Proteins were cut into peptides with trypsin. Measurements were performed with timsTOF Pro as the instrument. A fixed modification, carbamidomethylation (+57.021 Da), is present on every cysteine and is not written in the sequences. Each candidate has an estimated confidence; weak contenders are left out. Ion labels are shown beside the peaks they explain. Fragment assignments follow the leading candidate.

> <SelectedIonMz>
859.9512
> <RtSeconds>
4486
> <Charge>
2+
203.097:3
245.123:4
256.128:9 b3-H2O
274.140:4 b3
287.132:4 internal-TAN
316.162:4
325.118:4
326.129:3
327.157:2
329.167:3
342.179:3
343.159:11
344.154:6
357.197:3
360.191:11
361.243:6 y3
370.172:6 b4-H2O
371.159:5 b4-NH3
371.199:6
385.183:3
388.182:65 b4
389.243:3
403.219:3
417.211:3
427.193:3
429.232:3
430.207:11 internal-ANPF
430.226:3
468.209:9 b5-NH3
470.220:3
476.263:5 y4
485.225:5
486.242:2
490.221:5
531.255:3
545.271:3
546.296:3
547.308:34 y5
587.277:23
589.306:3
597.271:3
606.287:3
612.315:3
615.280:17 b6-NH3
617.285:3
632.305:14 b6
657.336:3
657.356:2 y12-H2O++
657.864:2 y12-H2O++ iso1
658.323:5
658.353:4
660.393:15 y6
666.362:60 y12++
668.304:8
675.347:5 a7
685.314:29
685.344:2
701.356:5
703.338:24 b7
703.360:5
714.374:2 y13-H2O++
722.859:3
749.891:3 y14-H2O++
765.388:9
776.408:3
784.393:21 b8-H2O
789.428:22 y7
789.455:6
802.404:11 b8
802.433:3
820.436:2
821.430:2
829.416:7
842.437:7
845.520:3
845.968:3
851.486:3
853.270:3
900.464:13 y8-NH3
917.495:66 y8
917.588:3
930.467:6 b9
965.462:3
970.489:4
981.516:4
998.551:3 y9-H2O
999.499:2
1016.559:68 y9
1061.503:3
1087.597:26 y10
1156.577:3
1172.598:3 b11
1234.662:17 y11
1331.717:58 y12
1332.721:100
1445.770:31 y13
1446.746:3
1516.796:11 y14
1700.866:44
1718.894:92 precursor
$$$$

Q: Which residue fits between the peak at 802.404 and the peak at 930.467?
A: With a residue mass of 128.059, glutamine (Q) matches the gap of 128.063.

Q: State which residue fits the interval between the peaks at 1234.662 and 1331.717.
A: Delta = 97.055; match: proline (P) (residue mass 97.053).

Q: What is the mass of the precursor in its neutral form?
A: First m/z − 1.00728, then × 2: 1717.888 Da.

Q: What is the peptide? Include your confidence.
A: TTANPFAVQEIADTLK
Probability correct: 99%

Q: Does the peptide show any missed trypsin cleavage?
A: Zero.